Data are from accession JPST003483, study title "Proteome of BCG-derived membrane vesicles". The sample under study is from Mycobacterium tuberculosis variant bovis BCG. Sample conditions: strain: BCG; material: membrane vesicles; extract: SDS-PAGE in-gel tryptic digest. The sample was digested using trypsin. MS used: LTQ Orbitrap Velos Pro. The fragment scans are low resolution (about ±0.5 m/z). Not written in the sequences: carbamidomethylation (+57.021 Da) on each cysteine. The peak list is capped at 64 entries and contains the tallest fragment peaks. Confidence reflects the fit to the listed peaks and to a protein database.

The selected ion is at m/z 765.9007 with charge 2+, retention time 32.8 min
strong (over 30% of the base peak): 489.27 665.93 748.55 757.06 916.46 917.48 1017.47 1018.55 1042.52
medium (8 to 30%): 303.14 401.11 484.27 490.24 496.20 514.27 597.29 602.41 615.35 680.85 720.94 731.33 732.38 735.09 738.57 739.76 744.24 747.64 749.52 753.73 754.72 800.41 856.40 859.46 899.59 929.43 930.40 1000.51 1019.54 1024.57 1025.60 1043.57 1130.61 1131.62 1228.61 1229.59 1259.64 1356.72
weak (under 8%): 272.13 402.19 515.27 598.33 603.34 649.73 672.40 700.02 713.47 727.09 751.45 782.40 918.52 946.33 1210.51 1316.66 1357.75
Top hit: ITDALTGQELWQR [almost certain]
Molecular formula: C67H107N19O22; Explained intensity: 72%; From protein: Carboxypeptidase Rv3627c (Rv3627c, O06380); Protein positions: 92-104; Taxon: Mycobacterium tuberculosis; Residues the ladder does not order: I1-T2, D3-A4
Annotation: 303.14 = y2, 489.27 = y3, 602.41 = y4, 731.33 = y5, 859.46 = y6, 916.46 = y7, 1017.47 = y8, 1130.61 = y9, 1316.66 = y11, 401.11 = b4, 514.27 = b5, 615.35 = b6, 672.40 = b7, 800.41 = b8, 929.43 = b9, 1042.52 = b10, 1228.61 = b11, 1356.72 = b12, 713.47 = y5-H2O, 1000.51 = y8-NH3, 649.73 = y11-H2O 2+, 496.20 = b5-H2O, 597.29 = b6-H2O, 782.40 = b8-H2O, 1024.57 = b10-H2O, 1210.51 = b11-H2O, 757.06 = prec-H2O 2+, 402.19 = b4 iso1, 490.24 = y3 iso1, 515.27 = b5 iso1, 603.34 = y4 iso1, 732.38 = y5 iso1, 917.48 = y7 iso1, 930.40 = b9 iso1, 1018.55 = y8 iso1, 1025.60 = b10-H2O iso1, 1043.57 = b10 iso1, 1131.62 = y9 iso1, 1229.59 = b11 iso1, 1357.75 = b12 iso1